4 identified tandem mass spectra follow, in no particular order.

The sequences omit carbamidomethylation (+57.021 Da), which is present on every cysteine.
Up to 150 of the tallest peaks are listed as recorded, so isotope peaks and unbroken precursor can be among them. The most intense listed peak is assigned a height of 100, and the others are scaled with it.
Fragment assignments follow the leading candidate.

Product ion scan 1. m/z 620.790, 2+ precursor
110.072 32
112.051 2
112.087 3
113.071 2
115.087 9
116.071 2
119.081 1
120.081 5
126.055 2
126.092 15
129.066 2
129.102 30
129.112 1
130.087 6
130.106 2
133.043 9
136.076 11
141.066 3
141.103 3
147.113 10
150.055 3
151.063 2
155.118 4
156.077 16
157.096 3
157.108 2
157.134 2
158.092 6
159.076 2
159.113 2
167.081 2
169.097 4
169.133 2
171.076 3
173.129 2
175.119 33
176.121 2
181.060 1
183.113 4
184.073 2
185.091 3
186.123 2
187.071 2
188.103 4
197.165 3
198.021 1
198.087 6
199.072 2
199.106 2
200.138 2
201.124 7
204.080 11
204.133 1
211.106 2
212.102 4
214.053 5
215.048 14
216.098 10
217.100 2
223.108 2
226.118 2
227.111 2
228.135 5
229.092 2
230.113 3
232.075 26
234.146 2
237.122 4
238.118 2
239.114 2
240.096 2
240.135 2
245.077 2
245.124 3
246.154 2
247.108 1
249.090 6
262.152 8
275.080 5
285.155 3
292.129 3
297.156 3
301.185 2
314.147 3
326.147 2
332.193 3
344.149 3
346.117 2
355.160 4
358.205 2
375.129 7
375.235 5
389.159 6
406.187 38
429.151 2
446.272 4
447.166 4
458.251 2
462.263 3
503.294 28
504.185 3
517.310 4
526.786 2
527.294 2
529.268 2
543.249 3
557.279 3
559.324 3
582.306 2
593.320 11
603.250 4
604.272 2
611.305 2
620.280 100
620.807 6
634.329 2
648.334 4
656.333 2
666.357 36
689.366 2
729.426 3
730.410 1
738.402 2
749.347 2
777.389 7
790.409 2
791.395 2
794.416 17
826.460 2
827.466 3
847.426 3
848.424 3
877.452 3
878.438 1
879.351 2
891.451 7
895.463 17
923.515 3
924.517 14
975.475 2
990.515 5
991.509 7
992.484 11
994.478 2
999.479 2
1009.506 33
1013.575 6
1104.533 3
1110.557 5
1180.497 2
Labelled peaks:
ion	m/z
y6	666.357
y1	175.119
y9	1009.506
y5	503.294
b2	232.075
y7	794.416
y8	895.463
imm(Y)	136.076
a2	204.080
y9-NH3	992.484
imm(C(cam))	133.043
y2	262.152
y7-NH3	777.389
y1-NH3	158.092
y3	375.235
y4	446.272
b4	447.166
int. YGA	292.129
imm(R-NH3)	112.087
y2-NH3	245.124
y8-H2O	877.452
int. CNTQ	504.185
y1-H2O	157.108
b3	346.117
b4-H2O	429.151
y1 isotope	176.121
y3-NH3	358.205
imm(R)	129.112
y8-NH3	878.438
Best candidate: ACNTQYGALSR
Chance of being right: 0.99
Next best: n/a
Mods: only the fixed ones

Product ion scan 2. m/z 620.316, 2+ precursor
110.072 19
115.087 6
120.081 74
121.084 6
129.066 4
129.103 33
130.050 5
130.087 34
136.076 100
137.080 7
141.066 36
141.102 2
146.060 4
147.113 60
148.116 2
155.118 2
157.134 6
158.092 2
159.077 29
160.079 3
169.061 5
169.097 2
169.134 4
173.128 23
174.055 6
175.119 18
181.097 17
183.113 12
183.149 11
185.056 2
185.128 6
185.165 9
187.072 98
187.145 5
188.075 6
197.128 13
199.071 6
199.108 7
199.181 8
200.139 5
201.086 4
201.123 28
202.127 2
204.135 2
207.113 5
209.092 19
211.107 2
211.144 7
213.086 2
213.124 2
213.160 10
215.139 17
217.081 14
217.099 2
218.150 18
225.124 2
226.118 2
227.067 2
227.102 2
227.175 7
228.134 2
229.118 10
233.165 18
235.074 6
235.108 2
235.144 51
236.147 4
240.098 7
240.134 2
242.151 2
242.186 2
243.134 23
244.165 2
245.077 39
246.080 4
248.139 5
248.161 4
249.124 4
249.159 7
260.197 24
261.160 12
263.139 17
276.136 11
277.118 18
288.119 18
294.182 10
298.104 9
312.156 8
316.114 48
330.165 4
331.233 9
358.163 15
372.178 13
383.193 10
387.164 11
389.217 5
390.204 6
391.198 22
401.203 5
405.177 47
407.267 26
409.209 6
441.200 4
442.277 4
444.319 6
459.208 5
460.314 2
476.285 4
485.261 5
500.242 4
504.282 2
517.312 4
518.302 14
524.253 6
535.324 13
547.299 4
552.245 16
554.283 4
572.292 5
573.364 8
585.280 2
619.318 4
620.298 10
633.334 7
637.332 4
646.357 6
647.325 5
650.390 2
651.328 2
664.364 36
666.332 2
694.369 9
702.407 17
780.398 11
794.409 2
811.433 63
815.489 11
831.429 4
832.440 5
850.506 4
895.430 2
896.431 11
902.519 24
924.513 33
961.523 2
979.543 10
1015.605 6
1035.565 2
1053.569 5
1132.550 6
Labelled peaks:
ion	m/z
b2	187.072
imm(F)	120.081
y6	811.433
y1	147.113
b3	316.114
int. FEQ	405.177
y5	664.364
y1-NH3	130.087
y7	924.513
y1-H2O	129.103
a2	159.077
y3	407.267
y2	260.197
a3	288.119
int. FEQF	552.245
int. DEL	358.163
y4-NH3	518.302
y4	535.324
int. FEQ-H2O	387.164
b3-H2O	298.104
int. ELF	390.204
imm(F) isotope	121.084
y5-H2O	646.357
b2 isotope	188.075
b2-H2O	169.061
int. QFI	389.217
y8	1053.569
y4-H2O	517.312
a2 isotope	160.079
y2-H2O	242.186
y1 isotope	148.116
y6-NH3	794.409
Best candidate: ADELFEQFIK
Chance of being right: 0.99
Next best: n/a
Mods: none
From protein: SFRICE_025813 (LOC118264679, A0A2H1W9H6)
Species: Spodoptera frugiperda

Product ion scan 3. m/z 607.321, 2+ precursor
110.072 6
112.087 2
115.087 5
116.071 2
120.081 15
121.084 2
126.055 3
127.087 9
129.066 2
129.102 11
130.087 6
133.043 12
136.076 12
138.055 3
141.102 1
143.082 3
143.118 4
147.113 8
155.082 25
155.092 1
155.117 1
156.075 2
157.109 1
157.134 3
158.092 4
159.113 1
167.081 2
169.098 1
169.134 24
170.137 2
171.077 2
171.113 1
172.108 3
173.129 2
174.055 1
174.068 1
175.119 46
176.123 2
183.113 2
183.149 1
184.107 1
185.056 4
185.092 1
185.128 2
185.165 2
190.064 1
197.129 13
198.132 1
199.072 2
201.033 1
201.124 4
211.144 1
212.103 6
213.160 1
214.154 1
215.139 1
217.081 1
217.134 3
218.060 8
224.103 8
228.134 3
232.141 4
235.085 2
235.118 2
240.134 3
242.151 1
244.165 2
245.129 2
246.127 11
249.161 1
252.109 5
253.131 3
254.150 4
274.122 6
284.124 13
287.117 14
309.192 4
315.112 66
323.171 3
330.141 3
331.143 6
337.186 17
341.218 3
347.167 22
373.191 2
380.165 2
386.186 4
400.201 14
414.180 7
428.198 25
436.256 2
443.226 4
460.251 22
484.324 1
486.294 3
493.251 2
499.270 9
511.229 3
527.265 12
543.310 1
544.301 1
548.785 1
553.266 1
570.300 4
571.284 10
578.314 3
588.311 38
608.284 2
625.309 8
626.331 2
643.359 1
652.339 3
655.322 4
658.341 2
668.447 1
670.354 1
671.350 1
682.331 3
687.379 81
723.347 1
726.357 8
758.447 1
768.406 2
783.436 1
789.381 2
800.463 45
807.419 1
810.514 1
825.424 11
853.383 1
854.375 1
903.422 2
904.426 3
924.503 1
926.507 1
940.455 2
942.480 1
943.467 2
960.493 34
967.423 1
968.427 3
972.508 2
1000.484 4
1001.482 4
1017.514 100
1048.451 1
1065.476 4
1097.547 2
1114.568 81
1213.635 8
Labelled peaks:
ion	m/z
y9	1017.514
y6	687.379
y10	1114.568
int. PGC	315.112
y1	175.119
y7	800.463
y5	588.311
y8	960.493
int. PG	155.082
int. PGCI	428.198
a2	169.134
y3	347.167
y4	460.251
b2	197.129
b5	527.265
imm(C(cam))	133.043
int. CI-CO	246.127
y5-NH3	571.284
a5	499.270
int. PG-CO	127.087
int. GC	218.060
precursor	1213.635
b4	414.180
int. CI	274.122
int. GCI	331.143
a4	386.186
int. PGCIVQ	655.322
y9-NH3	1000.484
b3	254.150
y1-NH3	158.092
y5-H2O	570.300
int. LG-CO	143.118
y9-NH3 isotope	1001.482
y4-NH3	443.226
int. VQ	228.134
int. IVQ	341.218
y3-NH3	330.141
int. IV-CO	185.165
y1 isotope	176.123
int. CIV	373.191
y8-NH3	943.467
imm(R-NH3)	112.087
y10-NH3	1097.547
a2 isotope	170.137
b6	626.331
int. LG	171.113
int. IV	213.160
y8-H2O	942.480
b9	924.503
y7-NH3	783.436
int. GC-CO	190.064
int. QL	242.151
y1-H2O	157.109
int. QL-CO	214.154
b2 isotope	198.132
y6-NH3	670.354
y10-H2O++	548.785
Best candidate: VPGCIVQLGDR
Chance of being right: 0.99
Next best: n/a
Mods: only the fixed ones

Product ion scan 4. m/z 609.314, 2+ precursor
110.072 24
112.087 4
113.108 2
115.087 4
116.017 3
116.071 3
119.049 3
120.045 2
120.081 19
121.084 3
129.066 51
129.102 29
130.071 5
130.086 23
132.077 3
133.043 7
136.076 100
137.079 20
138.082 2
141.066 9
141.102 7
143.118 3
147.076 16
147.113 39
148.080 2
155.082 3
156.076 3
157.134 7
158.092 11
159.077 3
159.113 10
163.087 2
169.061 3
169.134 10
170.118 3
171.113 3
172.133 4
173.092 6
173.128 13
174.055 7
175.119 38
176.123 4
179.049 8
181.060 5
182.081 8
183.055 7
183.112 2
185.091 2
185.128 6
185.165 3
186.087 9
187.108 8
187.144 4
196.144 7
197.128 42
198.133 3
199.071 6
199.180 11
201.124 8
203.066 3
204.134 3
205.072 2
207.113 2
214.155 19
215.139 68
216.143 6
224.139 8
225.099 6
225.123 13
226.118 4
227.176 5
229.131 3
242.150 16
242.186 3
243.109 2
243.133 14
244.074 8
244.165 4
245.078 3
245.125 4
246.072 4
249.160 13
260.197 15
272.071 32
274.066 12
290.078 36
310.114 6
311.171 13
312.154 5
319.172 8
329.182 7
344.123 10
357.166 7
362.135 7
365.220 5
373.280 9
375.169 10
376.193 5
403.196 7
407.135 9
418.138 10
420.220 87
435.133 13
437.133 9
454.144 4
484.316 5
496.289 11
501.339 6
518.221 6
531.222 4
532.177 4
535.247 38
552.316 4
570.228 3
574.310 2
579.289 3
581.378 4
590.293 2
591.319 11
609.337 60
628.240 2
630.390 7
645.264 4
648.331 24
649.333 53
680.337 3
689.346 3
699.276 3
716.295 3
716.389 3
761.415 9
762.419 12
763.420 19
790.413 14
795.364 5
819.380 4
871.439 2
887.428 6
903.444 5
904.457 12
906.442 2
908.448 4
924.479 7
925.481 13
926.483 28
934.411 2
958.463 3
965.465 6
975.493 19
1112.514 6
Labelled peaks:
ion	m/z
a2	215.139
y1	147.113
y1-H2O	129.102
y1-NH3	130.086
y8	975.493
y2	260.197
b2	243.133
y6	790.413
b2-H2O	225.123
y7	904.457
y3	373.280
imm(C(cam))	133.043
y4	501.339
y7-NH3	887.428
a2 isotope	216.143
y4-NH3	484.316
b5-H2O	570.228
y8-NH3	958.463
b6-H2O	699.276
y2-H2O	242.186
Best candidate: ELANCEQLLK
Chance of being right: 0.99
Next best: n/a
Mods: only the fixed ones

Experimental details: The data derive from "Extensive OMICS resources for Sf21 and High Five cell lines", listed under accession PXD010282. The study's record names Spodoptera frugiperda and Trichoplusia ni. Peptides were produced with trypsin as the protease. Fragments with a clear isotope pattern were recalculated as singly charged ions.